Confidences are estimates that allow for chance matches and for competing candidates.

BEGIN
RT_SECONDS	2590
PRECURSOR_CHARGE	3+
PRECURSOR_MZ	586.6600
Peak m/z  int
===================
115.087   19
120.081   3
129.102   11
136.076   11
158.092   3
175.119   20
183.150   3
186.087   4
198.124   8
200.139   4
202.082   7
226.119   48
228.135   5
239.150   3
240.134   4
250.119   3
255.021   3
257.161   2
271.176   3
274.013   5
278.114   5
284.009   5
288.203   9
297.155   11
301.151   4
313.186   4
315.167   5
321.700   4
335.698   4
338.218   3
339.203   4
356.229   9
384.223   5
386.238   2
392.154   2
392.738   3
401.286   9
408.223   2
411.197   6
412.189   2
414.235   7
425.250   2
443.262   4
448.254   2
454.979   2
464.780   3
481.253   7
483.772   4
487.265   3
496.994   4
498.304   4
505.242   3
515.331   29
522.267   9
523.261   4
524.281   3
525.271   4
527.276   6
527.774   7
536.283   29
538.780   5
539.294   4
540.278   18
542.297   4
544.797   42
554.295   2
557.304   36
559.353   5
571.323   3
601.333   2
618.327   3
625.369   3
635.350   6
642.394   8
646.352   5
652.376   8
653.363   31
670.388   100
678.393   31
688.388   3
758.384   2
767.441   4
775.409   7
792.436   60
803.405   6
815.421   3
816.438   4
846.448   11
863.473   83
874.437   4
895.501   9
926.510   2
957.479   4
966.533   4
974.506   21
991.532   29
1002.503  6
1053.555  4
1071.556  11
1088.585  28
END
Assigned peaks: {"175.119": "y1 +R", "288.203": "y2 +L", "401.286": "y3 +L", "515.331": "y4 +N", "678.393": "y5 +Y", "792.436": "y6 +N", "863.473": "y7 +A", "991.532": "y8 +Q", "1088.585": "y9 +P", "544.797": "y9++", "601.333": "y10++ +L", "257.161": "b2 +KQ", "356.229": "b3 +V", "443.262": "b4 +S", "557.304": "b5 +N", "670.388": "b6 +L", "335.698": "b6++", "767.441": "b7 +P", "384.223": "b7++", "895.501": "b8 +Q", "448.254": "b8++", "966.533": "b9 +A", "483.772": "b9++", "158.092": "y1-NH3", "271.176": "y2-NH3", "498.304": "y4-NH3", "775.409": "y6-NH3", "846.448": "y7-NH3", "974.506": "y8-NH3", "1071.556": "y9-NH3", "536.283": "y9-NH3++", "239.150": "b2-H2O", "240.134": "b2-NH3", "120.081": "b2-H2O++", "338.218": "b3-H2O", "339.203": "b3-NH3", "425.250": "b4-H2O", "539.294": "b5-H2O", "540.278": "b5-NH3", "652.376": "b6-H2O", "653.363": "b6-NH3", "642.394": "a6", "186.087": "internal-AN", "198.124": "internal-PQ-CO", "200.139": "internal-QV-CO", "202.082": "internal-SN", "226.119": "internal-PQ", "228.135": "internal-QV", "250.119": "internal-NY-CO", "278.114": "internal-NY", "297.155": "internal-PQA", "301.151": "internal-VSN", "315.167": "internal-QVS", "392.154": "internal-NYN", "411.197": "internal-PQAN", "414.235": "internal-VSNL", "505.242": "internal-NYNL", "136.076": "imm Y"}
Plausible peptides:
1) KQVSNLPQANYNLLR	0.99
Modifications: none
Theoretical neutral mass: 1756.9584 Da
Precursor error: -0.1 ppm
Share of listed intensity explained: 82%
Bonds covered: 13 of 14
Protein: Rho GTPase-activating protein 22 (ARHGAP22, Q7Z5H3)
Position in protein: 271-285
Organism: Homo sapiens
Precursor neutral mass: 1756.958 Da
Order taken from the database: K1-Q2

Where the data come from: The origin of the sample is Homo sapiens. MS/MS fragmentation: HCD.